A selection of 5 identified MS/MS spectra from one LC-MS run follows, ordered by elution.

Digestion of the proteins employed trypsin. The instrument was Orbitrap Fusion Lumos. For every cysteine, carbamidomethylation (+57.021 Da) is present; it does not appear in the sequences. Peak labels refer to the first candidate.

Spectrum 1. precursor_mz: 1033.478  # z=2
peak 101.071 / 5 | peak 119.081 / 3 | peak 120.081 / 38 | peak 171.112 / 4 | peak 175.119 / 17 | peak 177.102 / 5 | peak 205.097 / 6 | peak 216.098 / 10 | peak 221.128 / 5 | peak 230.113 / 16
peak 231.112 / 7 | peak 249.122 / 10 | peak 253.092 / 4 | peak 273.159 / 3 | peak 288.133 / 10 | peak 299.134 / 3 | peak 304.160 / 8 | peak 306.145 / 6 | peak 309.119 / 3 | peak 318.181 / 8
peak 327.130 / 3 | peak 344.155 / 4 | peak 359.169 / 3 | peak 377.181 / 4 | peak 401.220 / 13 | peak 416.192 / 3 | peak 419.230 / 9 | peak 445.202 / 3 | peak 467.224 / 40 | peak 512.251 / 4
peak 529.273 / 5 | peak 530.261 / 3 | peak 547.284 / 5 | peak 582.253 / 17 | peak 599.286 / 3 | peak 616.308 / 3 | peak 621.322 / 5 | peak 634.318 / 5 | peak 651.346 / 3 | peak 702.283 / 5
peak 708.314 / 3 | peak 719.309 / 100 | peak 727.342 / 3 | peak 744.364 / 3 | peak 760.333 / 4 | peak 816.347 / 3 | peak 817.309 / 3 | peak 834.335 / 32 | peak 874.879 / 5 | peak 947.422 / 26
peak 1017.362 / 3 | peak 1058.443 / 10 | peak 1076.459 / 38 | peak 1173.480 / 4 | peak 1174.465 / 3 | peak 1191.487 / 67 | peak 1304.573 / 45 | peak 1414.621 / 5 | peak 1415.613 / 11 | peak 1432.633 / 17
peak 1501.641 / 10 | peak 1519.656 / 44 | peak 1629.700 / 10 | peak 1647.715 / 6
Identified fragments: 175.119 = y1 +R; 304.160 = y2 +E; 467.224 = y3 +Y; 582.253 = y4 +D; 719.309 = y5 +H; 834.335 = y6 +D; 947.422 = y7 +I; 1076.459 = y8 +E; 1191.487 = y9 +D; 1304.573 = y10 +I; 1432.633 = y11 +Q; 1519.656 = y12 +S; 760.333 = y12^2; 1647.715 = y13 +Q; 874.879 = y14^2 +T; 171.112 = b2 +LG; 318.181 = b3 +F; 419.230 = b4 +T; 547.284 = b5 +Q; 634.318 = b6 +S; 702.283 = y5-NH3; 817.309 = y6-NH3; 1058.443 = y8-H2O; 1173.480 = y9-H2O; 1174.465 = y9-NH3; 1414.621 = y11-H2O; 1415.613 = y11-NH3; 708.314 = y11-NH3^2; 1501.641 = y12-H2O; 1629.700 = y13-H2O; 401.220 = b4-H2O; 529.273 = b5-H2O; 530.261 = b5-NH3; 616.308 = b6-H2O; 744.364 = b7-H2O; 177.102 = int GF-CO; 205.097 = int GF; 216.098 = int QS; 221.128 = int FT-CO; 230.113 = int TQ; 231.112 = int FT-H2O; 249.122 = int FT; 253.092 = int DH; 288.133 = int GFT-H2O; 306.145 = int GFT; 344.155 = int QSQ; 359.169 = int FTQ-H2O; 377.181 = int FTQ; 445.202 = int TQSQ; 101.071 = imm Q; 120.081 = imm F
Possible identities:
1. LGFTQSQIDEIDHDYER (0.99)

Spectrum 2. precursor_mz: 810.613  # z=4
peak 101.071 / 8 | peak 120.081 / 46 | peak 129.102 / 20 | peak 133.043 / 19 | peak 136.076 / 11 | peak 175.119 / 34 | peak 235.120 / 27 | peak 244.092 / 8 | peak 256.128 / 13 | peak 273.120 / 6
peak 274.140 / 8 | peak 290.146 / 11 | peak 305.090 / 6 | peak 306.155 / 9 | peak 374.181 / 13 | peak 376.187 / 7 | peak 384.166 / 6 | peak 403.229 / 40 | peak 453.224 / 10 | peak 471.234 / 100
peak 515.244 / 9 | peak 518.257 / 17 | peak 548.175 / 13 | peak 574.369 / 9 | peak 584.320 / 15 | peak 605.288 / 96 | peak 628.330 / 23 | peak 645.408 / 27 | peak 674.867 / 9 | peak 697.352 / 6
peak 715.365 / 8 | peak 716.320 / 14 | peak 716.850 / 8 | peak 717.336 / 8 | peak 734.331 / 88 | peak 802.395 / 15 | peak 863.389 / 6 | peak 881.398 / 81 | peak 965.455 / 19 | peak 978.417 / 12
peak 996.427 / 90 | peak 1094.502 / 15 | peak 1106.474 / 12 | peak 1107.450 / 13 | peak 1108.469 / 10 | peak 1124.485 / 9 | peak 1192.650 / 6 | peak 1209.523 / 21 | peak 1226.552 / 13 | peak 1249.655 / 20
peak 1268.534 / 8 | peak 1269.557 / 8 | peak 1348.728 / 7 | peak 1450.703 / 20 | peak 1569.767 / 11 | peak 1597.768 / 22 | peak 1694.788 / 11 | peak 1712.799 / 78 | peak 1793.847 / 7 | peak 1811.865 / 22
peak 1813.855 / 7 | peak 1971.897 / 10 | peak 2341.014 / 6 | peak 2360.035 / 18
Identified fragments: 175.119 = y1 +R; 290.146 = y2 +D; 403.229 = y3 +L; 518.257 = y4 +D; 605.288 = y5 +S; 734.331 = y6 +E; 881.398 = y7 +F; 996.427 = y8 +D; 1124.485 = y9 +Q; 1268.534 = y11 +GS; 515.244 = b4; 628.330 = b5 +L; 715.365 = b6 +S; 802.395 = b7 +S; 965.455 = b8 +Y; 1094.502 = b9 +E; 1209.523 = b10 +D; 1450.703 = b12 +KL; 1597.768 = b13 +F; 1712.799 = b14 +D; 1811.865 = b15 +V; 1971.897 = b16 +C; 273.120 = y2-NH3; 716.320 = y6-H2O; 863.389 = y7-H2O; 978.417 = y8-H2O; 1106.474 = y9-H2O; 1107.450 = y9-NH3; 306.155 = b5-NH3^2; 697.352 = b6-H2O; 716.850 = b12-H2O^2; 717.336 = b12-NH3^2; 1694.788 = b14-H2O; 1793.847 = b15-H2O; 2341.014 = b20-H2O; 244.092 = int QD; 305.090 = int CGS; 376.187 = int LFD; 101.071 = imm Q; 120.081 = imm F; 133.043 = imm C(cam); 136.076 = imm Y
Possible identities:
1. KEEQLSSYEDKLFDVCGSQDFESDLDR (0.99)

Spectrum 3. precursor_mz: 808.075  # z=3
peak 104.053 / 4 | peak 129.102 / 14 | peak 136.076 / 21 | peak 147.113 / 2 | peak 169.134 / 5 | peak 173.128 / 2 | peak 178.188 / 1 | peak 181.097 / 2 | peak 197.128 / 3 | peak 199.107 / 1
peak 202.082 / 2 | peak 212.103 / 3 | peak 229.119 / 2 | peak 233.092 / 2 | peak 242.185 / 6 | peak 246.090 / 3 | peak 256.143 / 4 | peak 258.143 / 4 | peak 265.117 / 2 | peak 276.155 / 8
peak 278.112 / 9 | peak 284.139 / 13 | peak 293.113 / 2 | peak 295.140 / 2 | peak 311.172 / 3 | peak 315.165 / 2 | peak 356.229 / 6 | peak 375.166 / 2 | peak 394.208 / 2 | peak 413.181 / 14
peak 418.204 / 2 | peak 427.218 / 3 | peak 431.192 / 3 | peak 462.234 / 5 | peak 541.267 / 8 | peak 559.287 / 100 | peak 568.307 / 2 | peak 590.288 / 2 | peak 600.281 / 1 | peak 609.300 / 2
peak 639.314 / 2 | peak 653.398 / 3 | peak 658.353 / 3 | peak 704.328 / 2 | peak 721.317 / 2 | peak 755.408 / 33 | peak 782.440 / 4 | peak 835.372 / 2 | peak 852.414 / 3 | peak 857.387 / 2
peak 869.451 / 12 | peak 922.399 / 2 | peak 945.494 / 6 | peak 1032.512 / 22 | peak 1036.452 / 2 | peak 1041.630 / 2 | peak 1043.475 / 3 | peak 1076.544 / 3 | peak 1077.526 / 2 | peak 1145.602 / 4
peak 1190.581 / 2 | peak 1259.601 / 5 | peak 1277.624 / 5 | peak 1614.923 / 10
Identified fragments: 147.113 = y1 +K; 276.155 = y2 +E; 462.234 = y3 +W; 559.287 = y4 +P; 658.353 = y5 +V; 755.408 = y6 +P; 869.451 = y7 +N; 1032.512 = y8 +Y; 1145.602 = y9 +I; 242.185 = b2 +LK; 356.229 = b3 +N; 653.398 = b6 +PTV; 782.440 = b7 +E; 945.494 = b8 +Y; 1076.544 = b9 +M; 1190.581 = b10 +N; 1277.624 = b11 +S; 639.314 = b11^2; 129.102 = y1-H2O; 258.143 = y2-H2O; 1259.601 = b11-H2O; 169.134 = int PV-CO; 181.097 = int PT-H2O; 197.128 = int PV; 199.107 = int PT; 202.082 = int NS; 212.103 = int NP; 229.119 = int VE; 246.090 = int MN; 256.143 = int PW-CO; 265.117 = int EY-CO; 278.112 = int YN; 284.139 = int PW; 293.113 = int EY; 311.172 = int NPV; 315.165 = int NSI; 375.166 = int YNP; 413.181 = int PWE; 427.218 = int PTVE; 609.300 = int PVPWE; 721.317 = int PTVEYM; 104.053 = imm M; 136.076 = imm Y
Possible identities:
1. LKNPTVEYMNSIYNPVPWEK (0.99)

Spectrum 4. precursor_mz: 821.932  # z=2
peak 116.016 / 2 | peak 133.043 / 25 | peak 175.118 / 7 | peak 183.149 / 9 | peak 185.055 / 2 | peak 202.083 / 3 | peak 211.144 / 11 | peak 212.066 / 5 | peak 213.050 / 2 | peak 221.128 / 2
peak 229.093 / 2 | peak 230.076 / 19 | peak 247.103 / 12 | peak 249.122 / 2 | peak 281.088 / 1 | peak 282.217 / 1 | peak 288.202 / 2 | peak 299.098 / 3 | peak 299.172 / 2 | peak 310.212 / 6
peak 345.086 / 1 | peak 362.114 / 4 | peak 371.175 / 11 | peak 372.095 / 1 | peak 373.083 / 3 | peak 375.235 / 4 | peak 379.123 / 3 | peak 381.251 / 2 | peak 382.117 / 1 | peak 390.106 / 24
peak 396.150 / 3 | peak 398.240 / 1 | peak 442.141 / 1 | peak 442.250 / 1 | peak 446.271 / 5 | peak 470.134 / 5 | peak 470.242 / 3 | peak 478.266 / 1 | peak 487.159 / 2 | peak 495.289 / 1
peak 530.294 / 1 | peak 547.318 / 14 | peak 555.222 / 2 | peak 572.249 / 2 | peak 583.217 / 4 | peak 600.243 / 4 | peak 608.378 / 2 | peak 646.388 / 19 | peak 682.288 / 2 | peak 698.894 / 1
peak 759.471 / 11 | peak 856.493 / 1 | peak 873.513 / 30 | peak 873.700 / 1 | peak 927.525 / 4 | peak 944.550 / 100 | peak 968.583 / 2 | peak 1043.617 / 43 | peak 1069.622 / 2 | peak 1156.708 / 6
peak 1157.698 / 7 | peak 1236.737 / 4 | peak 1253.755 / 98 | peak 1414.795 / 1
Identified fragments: 175.118 = y1 +R; 288.202 = y2 +L; 375.235 = y3 +S; 446.271 = y4 +A; 547.318 = y5 +T; 646.388 = y6 +V; 759.471 = y7 +L; 873.513 = y8 +N; 944.550 = y9 +A; 1043.617 = y10 +V; 1156.708 = y11 +L; 1253.755 = y12 +P; 230.076 = b2 +DN; 390.106 = b3 +C; 487.159 = b4 +P; 600.243 = b5 +L; 530.294 = y5-NH3; 856.493 = y8-NH3; 927.525 = y9-NH3; 1236.737 = y12-NH3; 212.066 = b2-H2O; 213.050 = b2-NH3; 372.095 = b3-H2O; 373.083 = b3-NH3; 470.134 = b4-NH3; 583.217 = b5-NH3; 682.288 = b6-NH3; 202.083 = a2; 362.114 = a3; 572.249 = a5; 183.149 = int PL-CO; 211.144 = int PL; 299.172 = int ANL; 310.212 = int PLV; 371.175 = int CPL; 381.251 = int PLVA; 398.240 = int LVAN; 470.242 = int CPLV; 495.289 = int PLVAN; 608.378 = int PLVANL; 133.043 = imm C(cam)
Possible identities:
1. DNCPLVANLVTASLR (0.99)

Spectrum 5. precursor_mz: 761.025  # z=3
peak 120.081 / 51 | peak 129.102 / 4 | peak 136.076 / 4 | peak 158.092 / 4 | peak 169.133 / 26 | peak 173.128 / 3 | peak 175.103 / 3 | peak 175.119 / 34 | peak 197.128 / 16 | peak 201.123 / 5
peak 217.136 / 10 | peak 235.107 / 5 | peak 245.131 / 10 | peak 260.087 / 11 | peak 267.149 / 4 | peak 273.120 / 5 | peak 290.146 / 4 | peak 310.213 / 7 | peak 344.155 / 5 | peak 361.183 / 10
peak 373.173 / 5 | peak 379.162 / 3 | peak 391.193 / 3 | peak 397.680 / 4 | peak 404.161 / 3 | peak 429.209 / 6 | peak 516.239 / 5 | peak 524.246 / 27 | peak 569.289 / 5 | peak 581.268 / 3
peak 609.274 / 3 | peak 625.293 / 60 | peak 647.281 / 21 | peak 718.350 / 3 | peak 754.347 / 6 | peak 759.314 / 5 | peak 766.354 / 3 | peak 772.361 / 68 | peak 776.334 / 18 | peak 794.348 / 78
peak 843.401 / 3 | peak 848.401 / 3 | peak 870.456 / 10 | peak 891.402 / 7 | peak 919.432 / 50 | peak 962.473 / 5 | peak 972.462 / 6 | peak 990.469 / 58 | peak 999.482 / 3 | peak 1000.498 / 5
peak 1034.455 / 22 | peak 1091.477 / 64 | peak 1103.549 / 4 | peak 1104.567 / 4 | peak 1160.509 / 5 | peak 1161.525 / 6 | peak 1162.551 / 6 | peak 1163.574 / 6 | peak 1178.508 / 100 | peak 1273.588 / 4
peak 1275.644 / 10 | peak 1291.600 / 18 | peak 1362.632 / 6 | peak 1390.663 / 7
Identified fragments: 175.119 = y1 +R; 290.146 = y2 +D; 361.183 = y3 +A; 524.246 = y4 +Y; 625.293 = y5 +T; 772.361 = y6 +F; 919.432 = y7 +F; 1034.455 = y8 +D; 1091.477 = y9 +G; 1178.508 = y10 +S; 1291.600 = y11 +L; 1390.663 = y12 +V; 429.209 = b4; 516.239 = b5 +S; 647.281 = b6 +M; 794.348 = b7 +F; 397.680 = b7^2; 891.402 = b8 +P; 990.469 = b9 +V; 1103.549 = b10 +L; 1362.632 = b13 +SGD; 158.092 = y1-NH3; 273.120 = y2-NH3; 344.155 = y3-NH3; 754.347 = y6-H2O; 1160.509 = y10-H2O; 1273.588 = y11-H2O; 776.334 = b7-H2O; 972.462 = b9-H2O; 766.354 = a7; 962.473 = a9; 169.133 = int PV-CO; 173.128 = int LS-CO; 197.128 = int PV; 201.123 = int LS; 235.107 = int YA; 260.087 = int SGD; 310.213 = int PVL; 373.173 = int LSGD; 404.161 = int GQSM; 569.289 = int PVLSGD; 120.081 = imm F; 136.076 = imm Y
Possible identities:
1. DKGQSMFPVLSGDFFTYADR (0.99)